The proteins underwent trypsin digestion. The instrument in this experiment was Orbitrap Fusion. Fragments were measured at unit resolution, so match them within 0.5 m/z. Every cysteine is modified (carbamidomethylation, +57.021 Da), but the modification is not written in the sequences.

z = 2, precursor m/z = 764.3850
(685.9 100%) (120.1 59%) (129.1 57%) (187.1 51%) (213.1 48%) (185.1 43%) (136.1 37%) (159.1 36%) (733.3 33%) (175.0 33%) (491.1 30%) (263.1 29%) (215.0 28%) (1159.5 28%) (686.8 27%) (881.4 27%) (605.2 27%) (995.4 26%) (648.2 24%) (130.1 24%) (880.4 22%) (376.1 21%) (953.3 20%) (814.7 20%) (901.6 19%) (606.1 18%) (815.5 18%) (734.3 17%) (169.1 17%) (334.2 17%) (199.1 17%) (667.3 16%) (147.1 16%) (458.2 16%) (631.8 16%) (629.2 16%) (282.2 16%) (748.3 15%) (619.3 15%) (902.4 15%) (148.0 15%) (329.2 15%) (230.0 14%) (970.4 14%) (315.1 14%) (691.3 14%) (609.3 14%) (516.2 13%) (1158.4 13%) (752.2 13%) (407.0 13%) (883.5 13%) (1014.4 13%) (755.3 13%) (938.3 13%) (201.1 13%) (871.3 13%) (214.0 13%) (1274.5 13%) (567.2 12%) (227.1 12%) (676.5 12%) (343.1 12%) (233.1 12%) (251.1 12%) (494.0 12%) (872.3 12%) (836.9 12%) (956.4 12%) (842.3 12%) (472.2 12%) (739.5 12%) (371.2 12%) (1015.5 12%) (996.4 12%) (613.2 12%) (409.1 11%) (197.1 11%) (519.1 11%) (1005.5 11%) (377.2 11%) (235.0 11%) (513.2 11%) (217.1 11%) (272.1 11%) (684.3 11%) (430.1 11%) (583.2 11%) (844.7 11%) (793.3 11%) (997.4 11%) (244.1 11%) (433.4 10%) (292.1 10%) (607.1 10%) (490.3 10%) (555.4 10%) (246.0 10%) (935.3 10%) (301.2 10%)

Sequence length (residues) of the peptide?
Residues: 13.

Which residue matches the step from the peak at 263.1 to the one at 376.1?
Delta = 113.0; match: leucine or isoleucine (L/I) (residue mass 113.1).

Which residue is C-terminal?
The residue is glutamate (E).

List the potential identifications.
TIKEFELSGFLDE - 99%

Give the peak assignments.
120.1 -> immonium F; 187.1 -> a2; 197.1 -> b2-H2O; 215.0 -> b2; 263.1 -> y2; 315.1 -> a3; 343.1 -> b3; 376.1 -> y3; 472.2 -> b4; 619.3 -> b5; 667.3 -> y6; 748.3 -> b6; 755.3 -> p-H2O^2+; 1005.5 -> b9